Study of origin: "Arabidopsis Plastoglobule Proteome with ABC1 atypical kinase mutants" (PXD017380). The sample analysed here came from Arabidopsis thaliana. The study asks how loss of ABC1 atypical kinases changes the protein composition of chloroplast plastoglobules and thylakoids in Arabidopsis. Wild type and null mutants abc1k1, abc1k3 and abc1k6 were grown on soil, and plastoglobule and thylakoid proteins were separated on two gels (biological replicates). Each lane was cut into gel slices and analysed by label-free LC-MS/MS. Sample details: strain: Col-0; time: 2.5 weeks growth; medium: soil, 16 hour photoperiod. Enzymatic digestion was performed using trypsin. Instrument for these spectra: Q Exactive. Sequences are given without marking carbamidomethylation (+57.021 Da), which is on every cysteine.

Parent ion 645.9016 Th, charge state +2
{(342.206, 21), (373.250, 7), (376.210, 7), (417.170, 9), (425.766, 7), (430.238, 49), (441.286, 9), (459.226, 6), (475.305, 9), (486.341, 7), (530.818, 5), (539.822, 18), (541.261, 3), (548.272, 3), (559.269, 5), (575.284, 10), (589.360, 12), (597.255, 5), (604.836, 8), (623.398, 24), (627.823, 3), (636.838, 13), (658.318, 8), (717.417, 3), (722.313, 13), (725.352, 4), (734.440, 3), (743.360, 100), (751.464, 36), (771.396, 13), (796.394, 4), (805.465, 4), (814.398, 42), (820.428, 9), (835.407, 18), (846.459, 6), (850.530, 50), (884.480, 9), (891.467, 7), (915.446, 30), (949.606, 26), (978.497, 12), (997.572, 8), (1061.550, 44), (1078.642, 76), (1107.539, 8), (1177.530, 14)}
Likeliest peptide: LVEVVQHIVVR (almost certain, 99%)
Elemental formula: C59H103N17O15; Monoisotopic mass: 1289.7820 Da; Cleavages seen: 8 of 10; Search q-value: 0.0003; Protein's organism: Arabidopsis thaliana; Measured neutral mass: 1289.789 Da
Assignments: 342.206 = b3+; 373.250 = y3+; 425.766 = y7++; 475.305 = y8++; 486.341 = y4+; 530.818 = y9-H2O++; 539.822 = y9++; 589.360 = y10++; 623.398 = y5+; 734.440 = y6-NH3+; 751.464 = y6+; 805.465 = b7+; 850.530 = y7+; 949.606 = y8+; 1078.642 = y9+